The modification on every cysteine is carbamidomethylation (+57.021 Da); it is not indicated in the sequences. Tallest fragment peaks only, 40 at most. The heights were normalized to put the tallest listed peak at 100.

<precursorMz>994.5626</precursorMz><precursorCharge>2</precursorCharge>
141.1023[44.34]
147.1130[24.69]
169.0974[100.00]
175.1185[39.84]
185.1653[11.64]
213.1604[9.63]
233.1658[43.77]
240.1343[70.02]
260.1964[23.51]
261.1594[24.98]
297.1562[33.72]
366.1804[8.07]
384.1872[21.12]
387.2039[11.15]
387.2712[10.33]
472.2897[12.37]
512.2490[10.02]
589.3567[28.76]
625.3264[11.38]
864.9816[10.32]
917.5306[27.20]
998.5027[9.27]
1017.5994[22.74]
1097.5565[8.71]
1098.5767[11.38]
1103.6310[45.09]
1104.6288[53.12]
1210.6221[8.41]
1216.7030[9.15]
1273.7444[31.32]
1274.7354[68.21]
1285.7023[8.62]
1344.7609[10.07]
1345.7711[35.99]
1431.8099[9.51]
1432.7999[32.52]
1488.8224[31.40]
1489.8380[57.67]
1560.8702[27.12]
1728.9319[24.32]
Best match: FLPAAGSAGLSVTQVTEVLK
Estimated confidence: 0.90
Modified residues: none
Molecular formula: C90H150N22O28
Calculated mass: 1987.0990 Da
Explained intensity: 47%
Backbone bonds with an ion: 11 of 19
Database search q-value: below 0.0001
Measured neutral mass: 1987.111 Da
Identified fragments:
* 147.1130 = y(1)
* 260.1964 = y(2)
* 589.3567 = y(5)
* 917.5306 = y(8)
* 1103.6310 = y(10)
* 1216.7030 = y(11)
* 1273.7444 = y(12)
* 1344.7609 = y(13)
* 1431.8099 = y(14)
* 1488.8224 = y(15)
* 261.1594 = b(2)
* 1728.9319 = b(18)
* 233.1658 = a(2)
* 240.1343 = internal-PAA
* 297.1562 = internal-PAAG
* 384.1872 = internal-PAAGS
* 1104.6288 = y(10) isotope

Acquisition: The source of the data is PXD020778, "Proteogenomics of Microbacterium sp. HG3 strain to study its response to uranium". The sample analysed here came from Microbacterium sp. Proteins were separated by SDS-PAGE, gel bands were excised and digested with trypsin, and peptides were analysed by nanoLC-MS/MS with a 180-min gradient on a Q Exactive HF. Conditions of this sample: strain: HG3. Digested with trypsin. Instrument = Q Exactive HF.